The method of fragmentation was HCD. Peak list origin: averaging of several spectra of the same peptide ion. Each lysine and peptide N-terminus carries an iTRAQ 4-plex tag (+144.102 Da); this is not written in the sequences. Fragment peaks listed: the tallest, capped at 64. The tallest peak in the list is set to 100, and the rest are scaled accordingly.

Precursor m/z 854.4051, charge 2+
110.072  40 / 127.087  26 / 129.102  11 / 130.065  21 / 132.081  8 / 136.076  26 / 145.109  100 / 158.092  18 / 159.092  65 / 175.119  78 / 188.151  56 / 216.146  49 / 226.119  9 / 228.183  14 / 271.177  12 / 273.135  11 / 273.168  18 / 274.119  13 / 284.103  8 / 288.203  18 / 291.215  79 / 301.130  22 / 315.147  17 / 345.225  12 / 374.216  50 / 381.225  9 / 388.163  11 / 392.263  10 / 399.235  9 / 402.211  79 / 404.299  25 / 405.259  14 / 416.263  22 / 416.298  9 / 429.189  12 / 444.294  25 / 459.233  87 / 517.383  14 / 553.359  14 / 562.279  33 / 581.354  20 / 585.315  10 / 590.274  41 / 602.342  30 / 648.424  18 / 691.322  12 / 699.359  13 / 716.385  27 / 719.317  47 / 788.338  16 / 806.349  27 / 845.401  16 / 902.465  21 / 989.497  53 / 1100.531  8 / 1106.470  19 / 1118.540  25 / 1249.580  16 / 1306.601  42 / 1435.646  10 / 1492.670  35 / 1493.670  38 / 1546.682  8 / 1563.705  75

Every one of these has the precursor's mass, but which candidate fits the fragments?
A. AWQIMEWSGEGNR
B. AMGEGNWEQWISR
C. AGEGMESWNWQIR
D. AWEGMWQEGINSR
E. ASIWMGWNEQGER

AGEGMESWNWQIR, option C.

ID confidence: 99%
What each peak is: 145.109 cleaved tag | 459.233 b4 | 402.211 b3 | 175.119 y1 | 159.092 imm. W | 188.151 a1 | 989.497 y7 | 374.216 a3 | 216.146 b1 | 719.317 b6 | 1306.601 y10 | 590.274 b5 | 1493.670 y12 13C | 1492.670 y12 | 562.279 a5 | 602.342 y4 | 716.385 y5 | 806.349 b7 | 1118.540 y8 | 416.263 y3 | 301.130 WN internal | 902.465 y6 | 1106.470 b9 | 288.203 y2 | 158.092 y1-NH3 | 273.168 b2 | 315.147 WQ internal | 788.338 b7-H2O | 1249.580 y9 | 845.401 precursor-H2O++ | 699.359 y5-NH3 | 274.119 SW internal | 429.189 NWQ internal | 691.322 a6 | 271.177 y2-NH3 | 388.163 SWN internal | 273.135 WN-CO internal | 1435.646 y11 | 585.315 y4-NH3 | 399.235 y3-NH3 | 1100.531 y8-H2O